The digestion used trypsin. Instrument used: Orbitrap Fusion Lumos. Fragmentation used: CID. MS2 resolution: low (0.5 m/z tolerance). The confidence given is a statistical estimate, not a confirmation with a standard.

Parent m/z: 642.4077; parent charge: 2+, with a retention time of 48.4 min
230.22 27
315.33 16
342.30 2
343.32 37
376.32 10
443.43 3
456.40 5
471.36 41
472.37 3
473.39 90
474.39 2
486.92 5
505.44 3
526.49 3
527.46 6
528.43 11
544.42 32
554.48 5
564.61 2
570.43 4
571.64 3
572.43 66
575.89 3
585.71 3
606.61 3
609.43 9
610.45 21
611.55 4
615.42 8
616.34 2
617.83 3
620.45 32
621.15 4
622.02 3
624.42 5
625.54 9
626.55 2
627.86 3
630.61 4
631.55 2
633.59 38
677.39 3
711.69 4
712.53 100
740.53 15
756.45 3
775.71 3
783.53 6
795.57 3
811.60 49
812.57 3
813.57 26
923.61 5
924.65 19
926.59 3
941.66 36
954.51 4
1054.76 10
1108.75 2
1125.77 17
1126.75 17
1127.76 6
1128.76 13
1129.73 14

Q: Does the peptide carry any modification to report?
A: Affirmative: a TMT 6/10/11-plex tag on the N-terminus and a TMT 6/10/11-plex tag on K8.

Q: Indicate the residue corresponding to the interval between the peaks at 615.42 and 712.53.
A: Observed difference: 97.11. Matching residue: proline (P). Residue mass: 97.05.

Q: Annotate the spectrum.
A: a1 = 315.33, b1 = 343.32, y1 = 376.32, a2 = 443.43, y2-NH3 = 456.40, b2 = 471.36, b2 M+1 = 472.37, y2 = 473.39, y2 M+1 = 474.39, y3-H2O = 526.49, y3-NH3 = 527.46, y3 or a3 = 544.42, b3-H2O = 554.48, b3 = 572.43, y4 = 615.42, y4 M+1 = 616.34, prec-H2O++ = 633.59, y5 = 712.53, b5 = 740.53, a6 = 783.53, y6-H2O = 795.57, b6 = 811.60, b6 M+1 = 812.57, y6 = 813.57, y7-H2O = 923.61, y7-NH3 = 924.65, y7 = 941.66

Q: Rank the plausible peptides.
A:
1. [TMT6plex]-IQTPAAPK[TMT6plex] (confidence 99%)

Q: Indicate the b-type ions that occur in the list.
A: b1, b2, b3, b5 and b6.